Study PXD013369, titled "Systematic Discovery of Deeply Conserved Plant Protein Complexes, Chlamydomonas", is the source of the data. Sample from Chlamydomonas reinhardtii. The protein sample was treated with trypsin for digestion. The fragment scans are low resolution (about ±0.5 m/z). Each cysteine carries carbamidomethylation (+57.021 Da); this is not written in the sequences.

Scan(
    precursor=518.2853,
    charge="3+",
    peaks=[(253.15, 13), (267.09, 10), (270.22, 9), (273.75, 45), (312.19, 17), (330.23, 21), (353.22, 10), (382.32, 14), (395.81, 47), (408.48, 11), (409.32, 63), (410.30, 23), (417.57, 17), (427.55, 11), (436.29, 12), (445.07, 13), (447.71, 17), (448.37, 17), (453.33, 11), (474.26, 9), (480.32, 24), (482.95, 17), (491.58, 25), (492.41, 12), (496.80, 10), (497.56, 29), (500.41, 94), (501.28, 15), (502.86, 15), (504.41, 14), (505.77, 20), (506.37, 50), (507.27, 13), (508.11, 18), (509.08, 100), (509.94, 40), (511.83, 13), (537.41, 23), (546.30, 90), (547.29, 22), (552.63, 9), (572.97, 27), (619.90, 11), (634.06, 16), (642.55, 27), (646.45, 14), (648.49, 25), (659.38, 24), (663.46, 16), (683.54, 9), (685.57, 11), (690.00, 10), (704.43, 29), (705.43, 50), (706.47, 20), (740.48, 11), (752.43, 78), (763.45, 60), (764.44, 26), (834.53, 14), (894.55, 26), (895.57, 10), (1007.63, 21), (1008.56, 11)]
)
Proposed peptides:
1) LRPLPADMLHYAR	0.99
Mods: none | Error: -0.2 ppm | Matched intensity: 43% | Cleavages seen: 8 of 12 | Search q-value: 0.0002 | Organism: Chlamydomonas reinhardtii
Annotation:
y3	409.32
y4	546.30
y4^2+	273.75
y5	659.38
y5^2+	330.23
y6^2+	395.81
y7^2+	453.33
y9^2+	537.41
y11^2+	642.55
b2	270.22
b6	648.49
b7	763.45
b8	894.55
b8^2+	447.71
b9	1007.63
b9^2+	504.41
b10^2+	572.97
b12^2+	690.00
b2-NH3	253.15
b7^2+ or b10^3+	382.32
y3 13C	410.30
y4 13C	547.29
b7 13C	764.44
b8 13C	895.57
b9 13C	1008.56